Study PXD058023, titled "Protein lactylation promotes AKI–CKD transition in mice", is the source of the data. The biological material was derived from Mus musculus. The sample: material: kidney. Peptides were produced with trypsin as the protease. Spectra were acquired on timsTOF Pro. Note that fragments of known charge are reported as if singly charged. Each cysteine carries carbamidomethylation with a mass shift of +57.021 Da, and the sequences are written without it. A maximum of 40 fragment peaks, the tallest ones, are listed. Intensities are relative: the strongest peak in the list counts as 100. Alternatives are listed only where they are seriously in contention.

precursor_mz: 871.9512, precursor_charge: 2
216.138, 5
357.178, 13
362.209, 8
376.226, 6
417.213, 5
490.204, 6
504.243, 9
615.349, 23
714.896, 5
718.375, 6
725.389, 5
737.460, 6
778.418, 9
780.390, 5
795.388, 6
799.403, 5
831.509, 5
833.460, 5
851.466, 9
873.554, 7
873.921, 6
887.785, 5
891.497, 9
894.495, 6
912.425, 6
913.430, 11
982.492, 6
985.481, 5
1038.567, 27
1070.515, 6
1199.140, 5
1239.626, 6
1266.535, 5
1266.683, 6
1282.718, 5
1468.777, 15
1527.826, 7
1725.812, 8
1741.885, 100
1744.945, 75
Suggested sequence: LQDFK[+86.0368]LDFGNFQGK [very weak]
Observed mass: 1741.888 Da
Peak annotations:
b_3+ 357.178
b_4+ 504.243
b_5+ 718.375
y_8+ 912.425
y_10+ 1239.626